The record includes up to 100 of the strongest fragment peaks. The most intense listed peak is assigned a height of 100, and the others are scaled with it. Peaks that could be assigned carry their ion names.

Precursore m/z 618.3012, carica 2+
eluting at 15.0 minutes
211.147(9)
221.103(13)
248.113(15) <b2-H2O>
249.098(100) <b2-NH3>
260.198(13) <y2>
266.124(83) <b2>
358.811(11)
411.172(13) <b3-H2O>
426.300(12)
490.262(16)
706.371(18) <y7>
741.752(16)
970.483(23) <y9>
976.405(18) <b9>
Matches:
1. HQYTSTGSNIK, probable, 90%
Mods: none; Formula: C52H82N16O19; Precursor error: -5.1 ppm; Explained intensity: 78%; Backbone bonds with an ion: 3 of 10; From protein: phenylalanine 4-monooxygenase (LMXM_28_1280, E9AZU7); Residues: 21-31; Protein's organism: Leishmania mexicana; Observed mass: 1234.588 Da

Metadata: The sample material stems from Leishmania mexicana MHOM/GT/2001/U1103. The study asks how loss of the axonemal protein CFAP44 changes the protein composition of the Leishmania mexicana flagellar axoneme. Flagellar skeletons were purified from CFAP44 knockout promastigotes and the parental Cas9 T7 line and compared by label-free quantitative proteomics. Recorded for this sample: strain: MHOM/GT/2001/U1103 Cas9 T7; material: flagellar skeletons (axonemes) of promastigotes; genotype: parental (Cas9 T7); extract: detergent- and salt-insoluble flagellar skeleton fraction. Digestion was done with trypsin. Fragment spectra were generated by HCD and measured on Q Exactive.